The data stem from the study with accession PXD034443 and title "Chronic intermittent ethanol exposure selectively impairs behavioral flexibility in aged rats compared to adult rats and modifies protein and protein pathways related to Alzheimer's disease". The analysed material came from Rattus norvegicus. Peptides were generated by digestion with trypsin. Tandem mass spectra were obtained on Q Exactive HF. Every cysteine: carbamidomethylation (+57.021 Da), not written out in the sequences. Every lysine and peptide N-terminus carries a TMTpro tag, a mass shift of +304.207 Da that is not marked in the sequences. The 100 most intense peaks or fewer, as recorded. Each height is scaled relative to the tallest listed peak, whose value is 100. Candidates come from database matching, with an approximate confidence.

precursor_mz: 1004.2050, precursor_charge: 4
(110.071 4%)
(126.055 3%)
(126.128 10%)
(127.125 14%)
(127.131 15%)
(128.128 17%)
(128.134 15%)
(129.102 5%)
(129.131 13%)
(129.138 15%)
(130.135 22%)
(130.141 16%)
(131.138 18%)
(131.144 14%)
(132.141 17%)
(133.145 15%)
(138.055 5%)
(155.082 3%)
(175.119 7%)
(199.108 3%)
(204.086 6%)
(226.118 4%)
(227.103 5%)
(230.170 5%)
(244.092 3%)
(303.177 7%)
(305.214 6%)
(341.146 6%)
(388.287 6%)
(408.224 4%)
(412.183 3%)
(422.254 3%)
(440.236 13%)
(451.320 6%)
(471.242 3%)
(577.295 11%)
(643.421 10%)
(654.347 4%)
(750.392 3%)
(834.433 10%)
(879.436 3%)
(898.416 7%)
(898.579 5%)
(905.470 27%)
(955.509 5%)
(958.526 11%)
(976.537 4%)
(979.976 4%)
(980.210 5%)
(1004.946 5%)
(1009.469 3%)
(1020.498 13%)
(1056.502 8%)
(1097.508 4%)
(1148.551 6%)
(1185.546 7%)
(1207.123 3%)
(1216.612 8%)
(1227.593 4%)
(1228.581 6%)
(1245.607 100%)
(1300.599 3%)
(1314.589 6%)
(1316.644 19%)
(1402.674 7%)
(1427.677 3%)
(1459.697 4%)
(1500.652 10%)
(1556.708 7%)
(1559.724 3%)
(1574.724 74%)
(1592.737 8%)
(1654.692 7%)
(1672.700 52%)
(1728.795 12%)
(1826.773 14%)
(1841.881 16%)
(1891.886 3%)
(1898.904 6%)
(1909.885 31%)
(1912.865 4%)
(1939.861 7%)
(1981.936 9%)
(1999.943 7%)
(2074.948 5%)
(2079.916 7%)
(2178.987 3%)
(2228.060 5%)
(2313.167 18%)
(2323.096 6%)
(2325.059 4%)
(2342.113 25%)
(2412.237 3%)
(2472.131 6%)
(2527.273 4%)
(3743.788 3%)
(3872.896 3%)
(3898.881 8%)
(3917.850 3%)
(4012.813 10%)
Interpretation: RLS[+79.9663]AEDEEGEGDPGLGTVEEDQAPQDAGSLHHQR (99%)
Bonds covered: 20 of 33; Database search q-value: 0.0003; Protein match: Potassium voltage-gated channel subfamily A member 5 (Kcna5, P19024)
Peak labels:
* 175.119 = y1
* 303.177 = y2
* 440.236 = y3
* 577.295 = y4
* 834.433 = y7
* 905.470 = y8
* 1020.498 = y9
* 1148.551 = y10
* 1245.607 = y11
* 1316.644 = y12
* 1559.724 = y14
* 1009.469 = y18++
* 2074.948 = y19
* 2342.113 = y22
* 471.242 = b5++
* 1056.502 = b6
* 1185.546 = b7
* 1314.589 = b8
* 1500.652 = b10
* 1672.700 = b12
* 1826.773 = b14
* 1939.861 = b15
* 1227.593 = y11-H2O
* 1228.581 = y11-NH3
* 1427.677 = y13-NH3
* 643.421 = b3-H3PO4
* 422.254 = b5-H3PO4++
* 958.526 = b6-H3PO4
* 1216.612 = b8-H3PO4
* 1402.674 = b10-H3PO4
* 1459.697 = b11-H3PO4
* 1574.724 = b12-H3PO4
* 1654.692 = b12-H2O
* 1728.795 = b14-H3PO4
* 1841.881 = b15-H3PO4
* 1898.904 = b16-H3PO4
* 1999.943 = b17-H3PO4
* 2079.916 = b17-H2O
* 2178.987 = b18-H2O
* 2228.060 = b19-H3PO4
* 2472.131 = b21-H3PO4
* 1300.599 = b22-H3PO4++
* 155.082 = internal-PG
* 226.118 = internal-PQ
* 244.092 = internal-DQ
* 341.146 = internal-PQD
* 412.183 = internal-DQAP
* 110.071 = imm H
* 305.214 = cleaved tag
* 126.128 = reporter ion
* 127.125 = reporter ion
* 127.131 = reporter ion
* 128.128 = reporter ion
* 128.134 = reporter ion
* 129.131 = reporter ion
* 129.138 = reporter ion
* 130.135 = reporter ion
* 130.141 = reporter ion
* 131.138 = reporter ion
* 131.144 = reporter ion
* 132.141 = reporter ion
* 133.145 = reporter ion